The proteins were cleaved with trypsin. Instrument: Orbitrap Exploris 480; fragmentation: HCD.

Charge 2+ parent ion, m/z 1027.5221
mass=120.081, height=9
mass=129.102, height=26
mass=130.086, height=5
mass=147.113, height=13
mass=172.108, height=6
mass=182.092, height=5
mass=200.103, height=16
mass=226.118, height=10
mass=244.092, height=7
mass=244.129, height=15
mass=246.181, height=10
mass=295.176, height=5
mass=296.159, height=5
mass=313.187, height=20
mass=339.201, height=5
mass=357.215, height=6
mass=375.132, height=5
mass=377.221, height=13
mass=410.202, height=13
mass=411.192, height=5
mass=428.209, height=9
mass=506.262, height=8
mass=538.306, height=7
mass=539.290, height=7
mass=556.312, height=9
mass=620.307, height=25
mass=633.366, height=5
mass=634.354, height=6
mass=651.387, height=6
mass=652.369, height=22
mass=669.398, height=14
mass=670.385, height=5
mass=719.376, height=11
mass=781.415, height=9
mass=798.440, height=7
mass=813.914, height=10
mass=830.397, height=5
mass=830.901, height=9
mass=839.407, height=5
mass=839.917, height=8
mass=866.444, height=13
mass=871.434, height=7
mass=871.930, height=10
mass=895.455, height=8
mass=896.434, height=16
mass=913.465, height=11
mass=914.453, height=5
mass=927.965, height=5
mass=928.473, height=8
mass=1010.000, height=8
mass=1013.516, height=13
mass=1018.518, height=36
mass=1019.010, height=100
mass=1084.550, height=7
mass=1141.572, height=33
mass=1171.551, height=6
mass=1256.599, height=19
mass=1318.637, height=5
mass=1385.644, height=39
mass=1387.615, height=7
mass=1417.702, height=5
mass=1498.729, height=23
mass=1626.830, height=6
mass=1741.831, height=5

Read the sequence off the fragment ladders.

The precursor, m/z 1027.5221 with charge state 2+, has neutral mass 2053.030 Da.

y series | from C-terminus | start H2O + H+ (19.018):
y1 147.113: +128.095 = K
y2 246.181: +99.068 = V
y3 377.221: +131.040 = M
y4 506.262: +129.041 = E
y5 620.307: +114.045 = N
y6 719.376: +99.069 = V
y7 866.444: +147.068 = F
y8 1013.516: +147.072 = F
y9 1084.550: +71.034 = A
y10 1141.572: +57.022 = G
y11 1256.599: +115.027 = D
y12 1385.644: +129.045 = E
y13 1498.729: +113.085 = L/I
y14 1626.830: +128.101 = K
Last y ion to MH+: 427.21 = a stretch of undetermined residues

Stepping through the b ions from the N-terminus, beginning from a proton (1.007):
b2 200.103: +199.096 = possibly A + Q
b3 313.187: +113.084 = L/I
b4 428.209: +115.022 = D
b5 556.312: +128.103 = K
b6 669.398: +113.086 = L/I
b7 798.440: +129.042 = E
b8 913.465: +115.025 = D

These steps get as far as [199.096]LDKLEDGAFFVNEMVK, leaving the gaps open. Read L as L or I.

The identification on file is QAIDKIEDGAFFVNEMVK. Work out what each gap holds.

- QA: calculated 199.096, observed 199.096
The peptide's calculated mass is 2053.019 Da.

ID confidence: confident
Fragment assignments: 1019.010 -> prec-NH3++ | 1385.644 -> y12 | 1018.518 -> prec-H2O++ | 1141.572 -> y10 | 129.102 -> y1-H2O | 620.307 -> y5 | 1498.729 -> y13 | 652.369 -> b6-NH3 | 313.187 -> b3 | 1256.599 -> y11 | 200.103 -> b2 | 896.434 -> b8-NH3 | 244.129 -> int. DK | 669.398 -> b6 | 147.113 -> y1 | 866.444 -> y7 | 377.221 -> y3 | 1013.516 -> y8 | 410.202 -> b4-H2O | 719.376 -> y6 | 913.465 -> b8 | 813.914 -> y14++ | 246.181 -> y2 | 871.930 -> y15++ isotope | 830.901 -> b15-NH3++ | 120.081 -> immonium F | 781.415 -> b7-NH3 | 428.209 -> b4 | 556.312 -> b5 | 928.473 -> y16++ isotope | 895.455 -> b8-H2O | 506.262 -> y4 | 871.434 -> y15++ | 539.290 -> b5-NH3 | 1084.550 -> y9 | 798.440 -> b7 | 244.092 -> int. NE | 538.306 -> b5-H2O | 357.215 -> int. IDK | 1171.551 -> b11-NH3 | 172.108 -> a2 | 651.387 -> b6-H2O | 1626.830 -> y14 | 295.176 -> b3-H2O | 839.407 -> b15++ | 1741.831 -> y15 | 130.086 -> y1-NH3 | 296.159 -> b3-NH3 | 830.397 -> b15-H2O++ | 411.192 -> b4-NH3 | 927.965 -> y16++ | 375.132 -> int. NEM | 1417.702 -> b13-NH3 | 182.092 -> b2-H2O | 1318.637 -> b12-NH3